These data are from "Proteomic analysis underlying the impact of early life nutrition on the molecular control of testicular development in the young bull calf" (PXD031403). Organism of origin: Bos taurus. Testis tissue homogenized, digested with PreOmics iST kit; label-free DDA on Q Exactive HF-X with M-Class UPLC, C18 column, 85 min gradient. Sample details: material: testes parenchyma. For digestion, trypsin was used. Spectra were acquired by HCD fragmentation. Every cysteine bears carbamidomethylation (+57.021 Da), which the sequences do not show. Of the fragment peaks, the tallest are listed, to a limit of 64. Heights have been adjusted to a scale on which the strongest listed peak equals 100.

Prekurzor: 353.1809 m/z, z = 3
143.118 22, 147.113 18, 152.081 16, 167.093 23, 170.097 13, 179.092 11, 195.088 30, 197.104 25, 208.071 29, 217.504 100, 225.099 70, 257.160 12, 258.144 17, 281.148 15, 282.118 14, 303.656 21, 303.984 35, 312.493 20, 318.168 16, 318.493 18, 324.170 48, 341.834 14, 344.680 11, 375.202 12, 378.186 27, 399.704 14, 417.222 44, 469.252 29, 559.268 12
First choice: SHGLGHGHQK (99%)
Modifications: none | Elemental formula: C44H68N18O13 | Monoisotopic mass: 1056.5213 Da | Intensity explained: 41% | Backbone bonds with an ion: 6 of 9 | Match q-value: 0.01
Labelled peaks:
mz,ion
147.113,y1
197.104,a2
225.099,b2
257.160,y2-H2O
258.144,y2-NH3
282.118,b3
303.656,y5 2+
324.170,y9 3+
417.222,y8 2+
469.252,y4